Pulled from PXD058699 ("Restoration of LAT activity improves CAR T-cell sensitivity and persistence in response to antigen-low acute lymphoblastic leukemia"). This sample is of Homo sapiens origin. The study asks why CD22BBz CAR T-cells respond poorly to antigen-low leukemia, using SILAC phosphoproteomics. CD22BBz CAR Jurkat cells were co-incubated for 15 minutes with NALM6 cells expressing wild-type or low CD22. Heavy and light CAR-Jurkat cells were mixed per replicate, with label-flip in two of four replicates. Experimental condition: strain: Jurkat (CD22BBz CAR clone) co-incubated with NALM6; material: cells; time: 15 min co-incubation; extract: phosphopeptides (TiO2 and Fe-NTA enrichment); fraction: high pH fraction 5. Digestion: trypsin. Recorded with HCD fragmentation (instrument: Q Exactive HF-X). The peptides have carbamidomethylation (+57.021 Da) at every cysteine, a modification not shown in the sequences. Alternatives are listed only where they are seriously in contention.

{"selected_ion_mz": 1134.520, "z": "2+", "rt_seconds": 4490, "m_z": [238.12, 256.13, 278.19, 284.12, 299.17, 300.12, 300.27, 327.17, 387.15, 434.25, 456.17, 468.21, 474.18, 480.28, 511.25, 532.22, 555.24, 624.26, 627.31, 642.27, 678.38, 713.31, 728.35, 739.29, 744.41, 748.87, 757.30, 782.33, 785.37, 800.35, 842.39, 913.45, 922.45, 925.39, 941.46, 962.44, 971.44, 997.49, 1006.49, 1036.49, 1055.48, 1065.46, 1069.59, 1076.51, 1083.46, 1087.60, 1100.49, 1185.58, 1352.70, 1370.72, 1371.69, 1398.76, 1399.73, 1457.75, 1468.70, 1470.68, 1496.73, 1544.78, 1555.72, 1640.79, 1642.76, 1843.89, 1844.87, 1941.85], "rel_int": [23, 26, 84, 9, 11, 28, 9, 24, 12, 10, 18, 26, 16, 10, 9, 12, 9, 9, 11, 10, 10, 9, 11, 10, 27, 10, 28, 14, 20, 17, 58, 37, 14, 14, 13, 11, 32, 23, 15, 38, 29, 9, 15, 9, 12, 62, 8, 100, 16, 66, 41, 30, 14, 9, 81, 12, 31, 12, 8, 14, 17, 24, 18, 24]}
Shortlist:
1. ASPAPSDSSPGEPFVGGPVSS[+79.9663]PR[+6.0201] - 95%
2. ASPAPSDSSPGEPFVGGPVS[+79.9663]SPR[+6.0201] - 5%
Localization is not certain.
Formula: C88[13C]6H145N26O37P; Calculated mass: 2267.0203 Da; Cleavages seen: 14 of 22; Source protein: PH domain leucine-rich repeat-containing protein phosphatase 1 (PHLPP1, O60346); Residues: 316-338; Organism: Homo sapiens; Neutral mass: 2267.025 Da; Order not fixed by the main ion series: A1-S2, P5-S6, P10-E12, P13-F14, P18-V19, S20-S21, P22-R23
Fragment assignments for the first candidate: b(3)-18 = 238.12, b(3) = 256.13, y(2) = 278.19, int(PGE) = 284.12, a(4) = 299.17, int(PSD) = 300.12, b(4) = 327.17, int(PSDS) = 387.15, y(4)-98 = 434.25, int(PAPSD) = 468.21, int(PSDSS) = 474.18, b(6) = 511.25, y(4) = 532.22, int(PAPSDS) = 555.24, b(8) = 713.31, y(6) = 728.35, y(8)-98 = 744.41, b(9)-18 = 782.33, y(7) = 785.37, b(9) = 800.35, y(8) = 842.39, y(19)-98^2 = 922.45, y(9) = 941.46, y(19)^2 = 971.44, y(21)-98^2 = 1006.49, y(21)^2 = 1055.48, b(12) = 1083.46, y(11)-98 = 1087.60, y(11) = 1185.58, y(14)-98 = 1370.72, y(15)-98 = 1457.75, y(14) = 1468.70, y(16)-98 = 1544.78, y(15) = 1555.72, y(16) = 1642.76, y(19)-98 = 1843.89